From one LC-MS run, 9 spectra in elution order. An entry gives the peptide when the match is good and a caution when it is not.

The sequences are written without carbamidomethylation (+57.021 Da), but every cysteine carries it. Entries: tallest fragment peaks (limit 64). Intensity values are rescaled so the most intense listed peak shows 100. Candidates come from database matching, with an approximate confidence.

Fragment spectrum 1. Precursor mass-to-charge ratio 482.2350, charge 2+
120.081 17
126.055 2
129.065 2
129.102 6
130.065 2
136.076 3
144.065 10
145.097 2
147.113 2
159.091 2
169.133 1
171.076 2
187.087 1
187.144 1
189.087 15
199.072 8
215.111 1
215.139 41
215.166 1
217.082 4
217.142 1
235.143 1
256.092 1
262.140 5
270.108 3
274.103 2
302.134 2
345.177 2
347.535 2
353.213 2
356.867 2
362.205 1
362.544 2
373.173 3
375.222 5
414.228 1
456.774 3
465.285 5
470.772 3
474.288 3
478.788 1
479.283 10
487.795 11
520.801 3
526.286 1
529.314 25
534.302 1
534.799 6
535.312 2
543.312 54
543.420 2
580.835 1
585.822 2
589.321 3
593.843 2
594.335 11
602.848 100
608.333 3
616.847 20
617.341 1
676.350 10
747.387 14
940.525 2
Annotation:
| m/z | ion |
|---|---|
| 129.102 | y1-18 |
| 147.113 | y1 |
| 189.087 | a2 |
| 199.072 | b2-18 |
| 217.082 | b2 |
| 262.140 | y2 |
| 270.108 | b3-18 |
| 375.222 | y3 |
| 474.288 | y4 |
| 589.321 | y5 |
| 676.350 | y6 |
| 747.387 | y7 |
Sequence: DTASDVLDK
P(correct): 99%
Close rivals: none found

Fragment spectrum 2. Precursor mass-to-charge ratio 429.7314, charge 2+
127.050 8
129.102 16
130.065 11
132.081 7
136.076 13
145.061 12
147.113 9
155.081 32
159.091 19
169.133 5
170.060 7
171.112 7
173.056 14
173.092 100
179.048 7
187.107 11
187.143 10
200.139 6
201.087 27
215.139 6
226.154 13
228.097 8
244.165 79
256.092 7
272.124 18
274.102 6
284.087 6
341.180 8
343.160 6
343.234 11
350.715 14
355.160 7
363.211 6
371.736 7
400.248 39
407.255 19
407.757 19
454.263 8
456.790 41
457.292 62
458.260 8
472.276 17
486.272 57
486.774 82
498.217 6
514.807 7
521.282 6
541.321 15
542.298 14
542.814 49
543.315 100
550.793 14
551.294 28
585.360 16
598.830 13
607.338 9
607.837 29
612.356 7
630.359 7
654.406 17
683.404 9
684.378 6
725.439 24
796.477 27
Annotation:
| m/z | ion |
|---|---|
| 129.102 | y1-18 |
| 145.061 | a2 |
| 147.113 | y1 |
| 173.056 | b2 |
| 226.154 | y2-18 |
| 244.165 | y2 |
| 256.092 | b3-18 |
| 274.102 | b3 |
| 343.234 | y3 |
| 363.211 | y7-18^2 |
| 454.263 | y4-18 |
| 472.276 | y4 |
| 498.217 | b5-18 |
| 585.360 | y5 |
Sequence: DGTIEVPK
P(correct): 90%
Close rivals: none found

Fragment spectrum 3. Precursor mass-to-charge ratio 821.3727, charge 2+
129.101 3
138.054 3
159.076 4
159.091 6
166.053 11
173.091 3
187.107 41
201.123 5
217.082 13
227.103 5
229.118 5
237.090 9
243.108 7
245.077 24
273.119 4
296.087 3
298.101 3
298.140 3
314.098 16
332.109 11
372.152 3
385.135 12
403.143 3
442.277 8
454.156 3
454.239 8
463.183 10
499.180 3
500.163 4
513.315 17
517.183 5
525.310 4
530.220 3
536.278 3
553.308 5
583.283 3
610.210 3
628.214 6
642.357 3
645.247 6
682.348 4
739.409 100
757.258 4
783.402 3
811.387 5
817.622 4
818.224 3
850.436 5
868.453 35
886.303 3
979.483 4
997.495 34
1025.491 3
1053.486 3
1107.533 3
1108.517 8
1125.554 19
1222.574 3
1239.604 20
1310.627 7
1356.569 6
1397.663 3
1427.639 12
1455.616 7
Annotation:
| m/z | ion |
|---|---|
| 159.076 | internal SA |
| 187.107 | y2 |
| 217.082 | a2 |
| 227.103 | internal EP |
| 243.108 | internal NQ |
| 245.077 | b2 |
| 273.119 | internal SAN |
| 298.140 | internal PEA |
| 314.098 | b3-18 |
| 332.109 | b3 |
| 372.152 | internal NQE |
| 385.135 | b4-18 |
| 403.143 | b4 |
| 442.277 | y4 |
| 454.239 | internal PEAR |
| 499.180 | b5-18 |
| 500.163 | b5-17 |
| 513.315 | y5 |
| 517.183 | b5 |
| 553.308 | internal PEARV |
| 628.214 | b6-17 |
| 642.357 | y6 |
| 645.247 | b6 |
| 739.409 | y7 |
| 757.258 | b7-17 |
| 850.436 | y8-18 |
| 868.453 | y8 |
| 886.303 | b8-17 |
| 979.483 | y9-18 |
| 997.495 | y9 |
| 1107.533 | y10-18 |
| 1108.517 | y10-17 |
| 1125.554 | y10 |
| 1222.574 | y11-17 |
| 1239.604 | y11 |
| 1310.627 | y12 |
| 1356.569 | b12 |
| 1397.663 | y13 |
Sequence: DESANQEEPEARVPA
P(correct): 99%
Close rivals: none found

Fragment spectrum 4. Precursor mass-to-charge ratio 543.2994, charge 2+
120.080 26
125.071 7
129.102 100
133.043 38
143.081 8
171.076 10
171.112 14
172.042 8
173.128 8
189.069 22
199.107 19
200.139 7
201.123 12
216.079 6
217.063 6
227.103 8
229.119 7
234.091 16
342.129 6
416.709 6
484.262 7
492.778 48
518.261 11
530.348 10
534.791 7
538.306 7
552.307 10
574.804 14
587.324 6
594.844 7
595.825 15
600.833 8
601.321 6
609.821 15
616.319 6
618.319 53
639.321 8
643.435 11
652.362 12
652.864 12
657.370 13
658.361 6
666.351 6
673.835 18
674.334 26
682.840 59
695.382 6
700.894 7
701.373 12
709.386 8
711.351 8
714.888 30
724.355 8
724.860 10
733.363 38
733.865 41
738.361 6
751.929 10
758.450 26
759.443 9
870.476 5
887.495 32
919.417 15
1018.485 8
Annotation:
| m/z | ion |
|---|---|
| 129.102 | y1-18 |
| 171.112 | a2 |
| 199.107 | b2 |
| 484.262 | y8-17^2 |
| 492.778 | y8^2 |
| 530.348 | y4 |
| 534.791 | precursor-17^2 |
| 643.435 | y5 |
| 758.450 | y6 |
| 870.476 | y7-17 |
| 887.495 | y7 |
Sequence: TPEDILRNK
P(correct): 99%
Close rivals: none found

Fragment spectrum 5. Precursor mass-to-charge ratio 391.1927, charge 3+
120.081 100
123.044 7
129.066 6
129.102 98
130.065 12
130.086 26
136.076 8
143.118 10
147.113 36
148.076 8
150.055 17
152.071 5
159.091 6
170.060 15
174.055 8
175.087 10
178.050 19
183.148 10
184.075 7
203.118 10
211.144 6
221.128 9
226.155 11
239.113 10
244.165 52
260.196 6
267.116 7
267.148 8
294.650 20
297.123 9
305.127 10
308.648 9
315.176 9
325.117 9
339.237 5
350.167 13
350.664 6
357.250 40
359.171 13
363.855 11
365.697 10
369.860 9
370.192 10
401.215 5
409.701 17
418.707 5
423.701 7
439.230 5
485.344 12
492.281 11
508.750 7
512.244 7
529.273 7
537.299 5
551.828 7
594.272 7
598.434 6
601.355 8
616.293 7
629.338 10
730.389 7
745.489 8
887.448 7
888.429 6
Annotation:
| m/z | ion |
|---|---|
| 120.081 | imm. F |
| 129.102 | y1-18 |
| 130.086 | y1-17 |
| 147.113 | y1 |
| 226.155 | y2-18 |
| 244.165 | y2 |
| 267.116 | a2 |
| 315.176 | y5^2 |
| 365.697 | y6^2 |
| 369.860 | precursor-64^3 |
| 370.192 | precursor-64^3 M+1 |
| 439.230 | y7^2 |
| 492.281 | y4 |
| 629.338 | y5 |
| 730.389 | y6 |
Sequence: M[Oxidation]FFTHTFPK
P(correct): 99%
Close rivals: none found

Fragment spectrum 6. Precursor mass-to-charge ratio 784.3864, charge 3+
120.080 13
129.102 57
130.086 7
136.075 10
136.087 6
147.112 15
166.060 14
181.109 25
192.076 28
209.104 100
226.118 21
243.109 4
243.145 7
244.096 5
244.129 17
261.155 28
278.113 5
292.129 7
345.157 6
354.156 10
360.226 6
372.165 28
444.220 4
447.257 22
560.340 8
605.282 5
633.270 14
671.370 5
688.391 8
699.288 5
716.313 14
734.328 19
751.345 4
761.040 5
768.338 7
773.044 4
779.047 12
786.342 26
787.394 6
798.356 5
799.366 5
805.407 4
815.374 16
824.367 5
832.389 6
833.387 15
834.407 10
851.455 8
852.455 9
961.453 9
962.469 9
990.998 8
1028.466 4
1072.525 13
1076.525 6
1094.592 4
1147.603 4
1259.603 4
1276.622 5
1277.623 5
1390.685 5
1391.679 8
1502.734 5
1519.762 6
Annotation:
| m/z | ion |
|---|---|
| 120.080 | imm. F |
| 129.102 | y1-18 |
| 130.086 | y1-17 |
| 136.075 | imm. Y |
| 147.112 | y1 |
| 181.109 | a2 |
| 209.104 | b2 |
| 226.118 | internal N[Ammonia-loss]K |
| 243.109 | internal QN |
| 243.145 | y2-18 |
| 244.129 | y2-17 |
| 261.155 | y2 |
| 278.113 | internal YGG |
| 292.129 | internal YQ |
| 354.156 | b3-18 |
| 360.226 | y3 |
| 372.165 | b3 |
| 447.257 | y4 |
| 560.340 | y5 |
| 605.282 | a6 |
| 633.270 | b6 |
| 671.370 | y6-17 |
| 688.391 | y6 |
| 716.313 | b7-18 |
| 734.328 | b7 |
| 815.374 | b8-18 |
| 832.389 | b15^2 |
| 833.387 | b8 |
| 851.455 | y7 |
| 961.453 | b9 |
| 1147.603 | y10 |
| 1259.603 | y11-17 |
| 1390.685 | y12 |
| 1391.679 | y12 M+1 |
Sequence: AHYGGFTVQNEAN[Ammonia-loss]KYQISVNK
P(correct): 55%
Close rivals: AHYGGFTVQN[Ammonia-loss]EANKYQISVNK - 10%

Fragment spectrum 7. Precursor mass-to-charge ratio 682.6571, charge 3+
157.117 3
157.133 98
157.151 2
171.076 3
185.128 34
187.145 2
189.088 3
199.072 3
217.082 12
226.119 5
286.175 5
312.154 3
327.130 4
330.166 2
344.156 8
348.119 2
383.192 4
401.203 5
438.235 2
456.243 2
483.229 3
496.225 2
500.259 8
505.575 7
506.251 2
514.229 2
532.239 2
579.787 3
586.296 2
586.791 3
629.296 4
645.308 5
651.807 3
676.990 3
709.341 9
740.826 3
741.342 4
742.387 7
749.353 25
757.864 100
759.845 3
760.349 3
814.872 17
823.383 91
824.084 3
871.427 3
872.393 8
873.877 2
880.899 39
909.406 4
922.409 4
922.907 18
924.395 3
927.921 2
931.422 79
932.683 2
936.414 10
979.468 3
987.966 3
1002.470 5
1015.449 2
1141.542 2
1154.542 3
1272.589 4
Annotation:
| m/z | ion |
|---|---|
| 157.133 | a2 |
| 185.128 | b2 |
| 189.088 | internal TD-28 |
| 199.072 | internal TD-18 |
| 217.082 | internal TD |
| 226.119 | internal PQ |
| 286.175 | b3 |
| 312.154 | internal LTD-18 |
| 327.130 | y4-17 |
| 330.166 | internal LTD |
| 344.156 | y4 |
| 383.192 | b4-18 |
| 401.203 | b4 |
| 483.229 | y5-17 |
| 500.259 | y5 |
| 514.229 | b5-18 |
| 532.239 | b5 |
| 579.787 | y10^2 |
| 629.296 | b6 |
| 645.308 | y11^2 |
| 709.341 | b12^2 |
| 742.387 | y7 |
| 749.353 | y13-17^2 |
| 757.864 | y13^2 |
| 814.872 | y14-17^2 |
| 823.383 | y14^2 |
| 871.427 | y8 |
| 872.393 | y15-17^2 |
| 880.899 | y15^2 |
| 922.409 | y16-18^2 |
| 922.907 | y16-17^2 |
| 931.422 | y16^2 |
| 987.966 | y17^2 |
| 1002.470 | y9 |
| 1141.542 | y10-17 |
| 1272.589 | y11-17 |
Sequence: ALTDMPQMRMELERPGGN
P(correct): 99%
Close rivals: none found

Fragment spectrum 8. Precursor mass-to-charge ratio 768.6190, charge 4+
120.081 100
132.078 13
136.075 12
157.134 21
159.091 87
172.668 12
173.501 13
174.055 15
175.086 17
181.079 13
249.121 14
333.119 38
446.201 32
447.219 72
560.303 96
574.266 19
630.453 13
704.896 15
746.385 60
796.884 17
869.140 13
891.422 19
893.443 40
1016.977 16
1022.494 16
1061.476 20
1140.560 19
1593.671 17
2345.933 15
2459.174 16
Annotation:
| m/z | ion |
|---|---|
| 120.081 | imm. F |
| 136.075 | imm. Y |
| 159.091 | imm. W |
| 333.119 | b2 |
| 446.201 | b3 |
| 447.219 | y4 |
| 560.303 | y5 |
| 574.266 | b4 |
| 746.385 | y6 |
| 796.884 | b13^2 |
| 893.443 | y7 |
| 1016.977 | b18-17^2 |
| 1022.494 | y8 |
Sequence: NW[Dioxidation]IQYKEGFGHLSPTGTTEFWLGNEK
P(correct): 40%
Close rivals: none found

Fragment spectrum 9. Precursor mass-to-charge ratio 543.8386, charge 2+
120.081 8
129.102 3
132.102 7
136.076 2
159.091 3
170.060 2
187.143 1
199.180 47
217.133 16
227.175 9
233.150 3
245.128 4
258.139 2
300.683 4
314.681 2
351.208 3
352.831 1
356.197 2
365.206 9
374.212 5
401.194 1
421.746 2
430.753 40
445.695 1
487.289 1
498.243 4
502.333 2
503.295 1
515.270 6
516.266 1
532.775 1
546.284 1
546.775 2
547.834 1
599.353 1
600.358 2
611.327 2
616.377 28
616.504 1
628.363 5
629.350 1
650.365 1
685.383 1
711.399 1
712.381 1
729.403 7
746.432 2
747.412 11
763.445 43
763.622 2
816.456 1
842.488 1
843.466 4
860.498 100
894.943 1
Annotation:
| m/z | ion |
|---|---|
| 120.081 | imm. F |
| 132.102 | y1 |
| 199.180 | a2 |
| 217.133 | internal PF-28 |
| 227.175 | b2 |
| 233.150 | y2 |
| 245.128 | internal PF |
| 421.746 | y7-18^2 |
| 430.753 | y7^2 |
| 502.333 | y4 |
| 515.270 | internal PFNR |
| 599.353 | y5-17 |
| 616.377 | y5 |
| 729.403 | internal PFNRLT |
| 763.445 | y6 |
| 842.488 | y7-18 |
| 843.466 | y7-17 |
| 860.498 | y7 |
Sequence: IIPFNRLTI
P(correct): 99%
Close rivals: none found

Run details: The specimen is from Homo sapiens. The sample: material: L-PRF conditioned medium; extract: conditioned medium, 3 kDa ultrafiltration. Cleaved with trypsin. Measured on LTQ Orbitrap Elite (HCD).